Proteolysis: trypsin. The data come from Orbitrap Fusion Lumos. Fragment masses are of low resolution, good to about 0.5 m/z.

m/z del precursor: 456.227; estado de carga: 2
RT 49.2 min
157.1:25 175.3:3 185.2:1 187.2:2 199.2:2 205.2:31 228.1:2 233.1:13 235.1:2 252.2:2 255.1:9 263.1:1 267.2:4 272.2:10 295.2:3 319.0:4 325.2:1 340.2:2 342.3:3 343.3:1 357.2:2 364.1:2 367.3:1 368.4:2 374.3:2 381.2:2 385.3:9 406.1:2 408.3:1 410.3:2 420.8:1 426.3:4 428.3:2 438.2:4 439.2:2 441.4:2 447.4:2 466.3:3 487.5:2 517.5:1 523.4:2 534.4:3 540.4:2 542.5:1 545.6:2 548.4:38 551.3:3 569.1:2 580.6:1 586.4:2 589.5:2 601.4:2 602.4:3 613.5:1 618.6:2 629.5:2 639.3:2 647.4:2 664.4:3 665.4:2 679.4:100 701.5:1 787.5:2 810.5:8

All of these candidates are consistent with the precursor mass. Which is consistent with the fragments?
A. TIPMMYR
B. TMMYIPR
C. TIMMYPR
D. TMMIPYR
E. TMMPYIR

B; TMMYIPR.

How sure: very strong
Peak annotations: 157.1 -> y1-H2O | 175.3 -> y1 | 205.2 -> a2 | 233.1 -> b2 | 255.1 -> y2-NH3 | 272.2 -> y2 | 364.1 -> b3 | 385.3 -> y3 | 548.4 -> y4 | 679.4 -> y5 | 810.5 -> y6